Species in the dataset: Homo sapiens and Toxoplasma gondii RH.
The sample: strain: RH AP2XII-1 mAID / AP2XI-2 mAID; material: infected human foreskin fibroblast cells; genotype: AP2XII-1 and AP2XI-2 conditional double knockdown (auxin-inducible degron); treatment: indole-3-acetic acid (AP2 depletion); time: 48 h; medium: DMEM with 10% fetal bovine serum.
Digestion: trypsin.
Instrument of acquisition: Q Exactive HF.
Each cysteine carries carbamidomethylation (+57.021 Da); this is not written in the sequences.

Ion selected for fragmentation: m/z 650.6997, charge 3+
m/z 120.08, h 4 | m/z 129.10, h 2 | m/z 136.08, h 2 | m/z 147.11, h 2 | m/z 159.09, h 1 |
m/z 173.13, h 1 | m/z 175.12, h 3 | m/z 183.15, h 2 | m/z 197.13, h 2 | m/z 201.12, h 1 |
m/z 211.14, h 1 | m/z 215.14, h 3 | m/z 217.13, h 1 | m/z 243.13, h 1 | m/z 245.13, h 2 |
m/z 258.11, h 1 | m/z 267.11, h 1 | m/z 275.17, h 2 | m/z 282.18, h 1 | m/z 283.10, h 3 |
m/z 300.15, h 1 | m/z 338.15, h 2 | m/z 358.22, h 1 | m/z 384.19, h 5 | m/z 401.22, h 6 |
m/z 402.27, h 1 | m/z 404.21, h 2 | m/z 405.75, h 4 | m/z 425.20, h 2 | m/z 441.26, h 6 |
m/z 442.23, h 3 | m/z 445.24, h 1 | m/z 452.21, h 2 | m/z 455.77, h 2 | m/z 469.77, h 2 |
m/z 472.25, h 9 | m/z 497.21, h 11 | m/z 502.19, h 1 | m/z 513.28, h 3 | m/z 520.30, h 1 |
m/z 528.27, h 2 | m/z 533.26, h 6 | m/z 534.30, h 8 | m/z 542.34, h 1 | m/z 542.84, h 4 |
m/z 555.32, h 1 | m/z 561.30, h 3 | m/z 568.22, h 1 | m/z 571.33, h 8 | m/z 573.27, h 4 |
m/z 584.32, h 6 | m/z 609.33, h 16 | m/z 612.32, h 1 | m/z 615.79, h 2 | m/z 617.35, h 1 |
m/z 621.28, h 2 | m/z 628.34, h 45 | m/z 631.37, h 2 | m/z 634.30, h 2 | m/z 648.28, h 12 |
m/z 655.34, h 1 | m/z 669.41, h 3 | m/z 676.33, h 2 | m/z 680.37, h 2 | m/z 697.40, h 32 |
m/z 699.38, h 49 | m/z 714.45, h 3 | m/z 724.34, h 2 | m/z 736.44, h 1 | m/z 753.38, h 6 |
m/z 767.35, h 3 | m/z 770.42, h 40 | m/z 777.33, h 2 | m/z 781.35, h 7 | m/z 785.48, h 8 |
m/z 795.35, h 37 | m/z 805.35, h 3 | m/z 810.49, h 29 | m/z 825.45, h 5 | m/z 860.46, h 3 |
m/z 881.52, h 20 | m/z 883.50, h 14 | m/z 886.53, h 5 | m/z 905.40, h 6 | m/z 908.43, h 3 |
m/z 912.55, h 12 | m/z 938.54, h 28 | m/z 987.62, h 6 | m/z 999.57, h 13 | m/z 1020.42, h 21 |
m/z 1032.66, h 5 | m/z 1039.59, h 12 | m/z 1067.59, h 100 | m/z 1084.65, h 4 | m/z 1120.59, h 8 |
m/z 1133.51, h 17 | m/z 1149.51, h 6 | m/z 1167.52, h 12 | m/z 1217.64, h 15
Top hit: QRIDAILAGELAAGVAPER
Certainty: 0.98
PTMs: none
Molecular formula: C84H144N26O27
Monoisotopic mass: 1949.0694 Da
Precursor error: +4.0 ppm
Matched intensity: 58%
Bond coverage: 14 of 18
Neutral mass: 1949.077 Da
Residues the ladder does not order: Q1-D4, P17-E18
Peak annotations: b10 (1067.59) | y7 (699.38) | y6 (628.34) | y8 (770.42) | b6 (697.40) | b7 (810.49) | b9 (938.54) | b8 (881.52) | y9 (883.50) | a10 (1039.59) | y4 (472.25) | b10²⁺ (534.30) | y5 (571.33) | y3 (401.22) | b5 (584.32) | b8²⁺ (441.26) | y8-NH3 (753.38) | y3-NH3 (384.19) | b7²⁺ (405.75) | b4 (513.28) | internal EL-CO (215.14) | a6 (669.41) | y1 (175.12) | b9²⁺ (469.77) | b6-NH3 (680.37) | internal EL (243.13) | internal IDA (300.15) | internal AGE (258.11) | b12-H2O²⁺ (617.35)